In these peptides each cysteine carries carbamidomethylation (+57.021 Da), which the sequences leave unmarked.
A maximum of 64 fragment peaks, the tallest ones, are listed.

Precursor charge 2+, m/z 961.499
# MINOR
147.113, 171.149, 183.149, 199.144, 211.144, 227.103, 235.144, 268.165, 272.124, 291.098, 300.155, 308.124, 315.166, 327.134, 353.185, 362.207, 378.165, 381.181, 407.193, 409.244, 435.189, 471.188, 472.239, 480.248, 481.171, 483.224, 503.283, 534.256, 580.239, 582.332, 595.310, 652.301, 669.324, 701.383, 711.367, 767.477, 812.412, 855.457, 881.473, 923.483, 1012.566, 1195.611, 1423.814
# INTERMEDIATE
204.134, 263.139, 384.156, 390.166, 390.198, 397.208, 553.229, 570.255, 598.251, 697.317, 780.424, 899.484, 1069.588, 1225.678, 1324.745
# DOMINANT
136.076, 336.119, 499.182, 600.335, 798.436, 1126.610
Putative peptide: DGYYVVVGGITPTPLGEGK
ID confidence: 0.99
Elemental formula: C88H136N20O28
Calculated monoisotopic mass: 1920.9833 Da
Explained intensity: 86%
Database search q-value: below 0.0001
Taxon: Cajanus cajan
Residues the ladder does not order: D1-Y3, G16-E17
Peak assignments: {"136.076": "imm(Y)", "147.113": "y1", "171.149": "internal VV-CO", "183.149": "internal PL-CO", "199.144": "internal VV", "204.134": "y2", "211.144": "internal PL", "235.144": "internal YV-CO", "263.139": "internal YV", "268.165": "internal PLG", "300.155": "internal TPT", "308.124": "a3", "315.166": "y3-H2O", "327.134": "internal YY", "336.119": "b3", "362.207": "internal YVV", "384.156": "internal GYY", "390.198": "y4", "397.208": "internal TPTP", "409.244": "internal PTPL", "471.188": "a4", "481.171": "b4-H2O", "483.224": "internal GYYV", "499.182": "b4", "503.283": "y5", "570.255": "a5", "580.239": "b5-H2O", "595.310": "internal PTPLGE", "598.251": "b5", "600.335": "y6", "669.324": "a6", "697.317": "b6", "701.383": "y7", "780.424": "y8-H2O", "798.436": "y8", "881.473": "y9-H2O", "899.484": "y9", "1012.566": "y10", "1069.588": "y11", "1126.610": "y12", "1225.678": "y13", "1324.745": "y14", "1423.814": "y15"}

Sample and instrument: Species of origin: Cajanus cajan. The sample: material: leaf. The protein sample was treated with trypsin for digestion. Recorded on Q Exactive HF.